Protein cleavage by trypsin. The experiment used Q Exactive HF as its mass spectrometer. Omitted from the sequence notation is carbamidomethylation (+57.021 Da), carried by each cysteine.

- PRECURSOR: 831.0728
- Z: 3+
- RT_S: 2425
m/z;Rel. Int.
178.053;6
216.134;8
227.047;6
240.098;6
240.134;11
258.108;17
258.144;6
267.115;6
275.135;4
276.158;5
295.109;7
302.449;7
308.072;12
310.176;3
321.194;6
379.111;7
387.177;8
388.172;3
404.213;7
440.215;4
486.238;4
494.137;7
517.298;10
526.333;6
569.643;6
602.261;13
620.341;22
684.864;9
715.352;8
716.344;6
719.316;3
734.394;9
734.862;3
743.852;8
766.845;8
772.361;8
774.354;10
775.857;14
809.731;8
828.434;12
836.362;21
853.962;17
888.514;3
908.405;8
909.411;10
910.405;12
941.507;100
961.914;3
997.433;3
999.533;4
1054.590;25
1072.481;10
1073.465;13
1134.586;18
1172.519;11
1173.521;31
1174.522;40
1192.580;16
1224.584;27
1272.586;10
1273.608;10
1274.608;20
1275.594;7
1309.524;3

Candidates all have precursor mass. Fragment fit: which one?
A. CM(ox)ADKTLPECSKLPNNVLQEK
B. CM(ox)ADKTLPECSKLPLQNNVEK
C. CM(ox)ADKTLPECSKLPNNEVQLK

A. b and y ions matched to peaks: 14 for A, 12 for B and 11 for C.

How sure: confident
Ion assignments:
mz,ion
941.507,y8
1054.590,y9
836.362,b7
775.857,b13++
602.261,int(PECSK)
828.434,y14++
308.072,b2
517.298,y4
766.845,b13-H2O++
494.137,b4
404.213,y3
379.111,b3
258.144,y2-H2O
276.158,y2
999.533,y17++
1309.524,b11
719.316,b12++